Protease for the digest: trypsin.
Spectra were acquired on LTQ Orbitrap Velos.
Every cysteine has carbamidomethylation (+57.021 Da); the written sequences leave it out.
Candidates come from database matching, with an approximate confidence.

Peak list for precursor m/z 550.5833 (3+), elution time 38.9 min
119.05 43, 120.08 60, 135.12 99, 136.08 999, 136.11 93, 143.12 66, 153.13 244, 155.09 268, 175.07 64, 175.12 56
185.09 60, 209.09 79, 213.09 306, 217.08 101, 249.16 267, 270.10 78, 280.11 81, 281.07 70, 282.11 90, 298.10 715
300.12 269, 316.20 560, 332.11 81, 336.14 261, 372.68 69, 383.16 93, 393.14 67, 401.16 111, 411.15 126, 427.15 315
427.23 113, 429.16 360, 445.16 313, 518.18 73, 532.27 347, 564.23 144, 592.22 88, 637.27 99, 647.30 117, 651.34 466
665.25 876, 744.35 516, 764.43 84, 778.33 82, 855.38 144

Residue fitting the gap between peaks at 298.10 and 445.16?
Peak-to-peak difference 147.06; matches phenylalanine (F), residue mass 147.07.

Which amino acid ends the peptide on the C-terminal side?
Lysine [K].

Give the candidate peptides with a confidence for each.
HCFYGLQPDSEYK[Label:13C(6)] 99%

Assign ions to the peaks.
120.08 (imm F); 135.12 (y1-18); 136.08 (imm Y); 136.11 (y1-17); 153.13 (y1); 185.09 (int. PD-28); 213.09 (int. PD); 217.08 (int. SE); 270.10 (a2); 282.11 (int. PDS-18); 298.10 (b2); 300.12 (int. PDS); 316.20 (y2); 332.11 (int. DSE); 372.68 (y6^2+); 427.15 (b3-18); 427.23 (y3-18); 429.16 (int. PDSE); 445.16 (b3); 532.27 (y4); 592.22 (int. PDSEY); 647.30 (y5); 665.25 (b5); 744.35 (y6); 778.33 (b6); 855.38 (y7-17)

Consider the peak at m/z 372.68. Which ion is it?
m/z 372.68 is due to y6^2+, that is, the last 6 residues (PDSEYK), charge 2+.

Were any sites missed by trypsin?
The peptide contains none.

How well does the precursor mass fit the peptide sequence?
By calculation the m/z is 550.5835, which means an error of -0.4 ppm.